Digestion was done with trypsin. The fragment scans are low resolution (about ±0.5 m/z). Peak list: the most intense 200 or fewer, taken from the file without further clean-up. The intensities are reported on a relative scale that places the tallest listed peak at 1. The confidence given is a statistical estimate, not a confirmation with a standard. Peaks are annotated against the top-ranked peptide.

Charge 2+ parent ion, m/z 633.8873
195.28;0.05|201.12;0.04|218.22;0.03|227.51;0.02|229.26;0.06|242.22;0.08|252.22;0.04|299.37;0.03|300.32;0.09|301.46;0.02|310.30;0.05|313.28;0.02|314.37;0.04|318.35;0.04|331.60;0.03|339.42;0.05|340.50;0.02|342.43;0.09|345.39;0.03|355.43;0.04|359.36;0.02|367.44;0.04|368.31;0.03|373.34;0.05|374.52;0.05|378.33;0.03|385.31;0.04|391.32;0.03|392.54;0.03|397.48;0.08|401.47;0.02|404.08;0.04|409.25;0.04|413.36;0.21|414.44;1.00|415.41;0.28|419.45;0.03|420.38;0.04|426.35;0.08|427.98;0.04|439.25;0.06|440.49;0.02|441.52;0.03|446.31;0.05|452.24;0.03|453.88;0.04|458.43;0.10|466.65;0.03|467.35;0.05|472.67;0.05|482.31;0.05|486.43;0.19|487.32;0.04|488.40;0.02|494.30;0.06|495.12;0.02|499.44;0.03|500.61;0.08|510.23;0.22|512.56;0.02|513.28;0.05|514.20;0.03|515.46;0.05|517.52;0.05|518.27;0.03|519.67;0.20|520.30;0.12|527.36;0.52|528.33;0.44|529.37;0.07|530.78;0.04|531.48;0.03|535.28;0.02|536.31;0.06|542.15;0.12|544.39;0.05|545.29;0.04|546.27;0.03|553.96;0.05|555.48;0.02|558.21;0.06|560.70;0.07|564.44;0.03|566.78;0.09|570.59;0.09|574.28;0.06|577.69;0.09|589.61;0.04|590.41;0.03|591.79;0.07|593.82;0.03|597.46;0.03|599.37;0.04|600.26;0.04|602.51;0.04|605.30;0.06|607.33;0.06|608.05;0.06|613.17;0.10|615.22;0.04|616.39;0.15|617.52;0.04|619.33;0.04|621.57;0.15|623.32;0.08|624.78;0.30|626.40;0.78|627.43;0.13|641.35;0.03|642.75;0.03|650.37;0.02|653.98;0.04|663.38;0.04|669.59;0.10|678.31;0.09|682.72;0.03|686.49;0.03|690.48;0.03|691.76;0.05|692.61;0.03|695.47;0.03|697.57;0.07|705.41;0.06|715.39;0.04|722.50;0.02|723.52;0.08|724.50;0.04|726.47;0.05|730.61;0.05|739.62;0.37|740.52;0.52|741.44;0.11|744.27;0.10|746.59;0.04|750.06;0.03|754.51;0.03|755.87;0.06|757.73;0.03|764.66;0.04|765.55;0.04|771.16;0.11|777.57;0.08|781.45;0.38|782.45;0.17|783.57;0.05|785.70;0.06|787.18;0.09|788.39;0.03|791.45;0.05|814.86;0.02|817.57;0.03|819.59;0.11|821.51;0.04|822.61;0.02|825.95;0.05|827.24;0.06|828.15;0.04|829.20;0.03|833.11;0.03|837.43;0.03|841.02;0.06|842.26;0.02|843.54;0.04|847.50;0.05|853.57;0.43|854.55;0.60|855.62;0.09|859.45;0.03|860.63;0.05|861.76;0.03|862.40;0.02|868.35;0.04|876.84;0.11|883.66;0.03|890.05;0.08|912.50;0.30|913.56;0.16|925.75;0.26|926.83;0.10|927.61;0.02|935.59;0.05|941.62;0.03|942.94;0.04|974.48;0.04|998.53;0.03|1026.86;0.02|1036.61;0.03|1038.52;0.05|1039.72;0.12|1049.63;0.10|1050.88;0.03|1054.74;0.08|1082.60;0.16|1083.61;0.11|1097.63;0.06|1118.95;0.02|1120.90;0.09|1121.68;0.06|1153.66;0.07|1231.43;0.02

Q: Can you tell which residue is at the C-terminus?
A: K = lysine.

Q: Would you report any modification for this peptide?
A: No reportable modification.

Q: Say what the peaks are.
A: 218.22 -> y2, 229.26 -> b2, 300.32 -> y3-NH3, 342.43 -> b3, 413.36 -> b4, 414.44 -> y4, 415.41 -> y4 M+1, 527.36 -> y5, 577.69 -> y11(2+), 623.32 -> b6-H2O, 624.78 -> prec-H2O(2+), 626.40 -> y6, 627.43 -> y6 M+1, 641.35 -> b6, 739.62 -> y7, 740.52 -> b7, 741.44 -> b7 M+1, 853.57 -> b8, 854.55 -> y8, 855.62 -> y8 M+1, 925.75 -> y9, 926.83 -> y9 M+1, 1049.63 -> b10, 1120.90 -> b11

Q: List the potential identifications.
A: {"IDIADIVIPVAK": "secure, 99%"}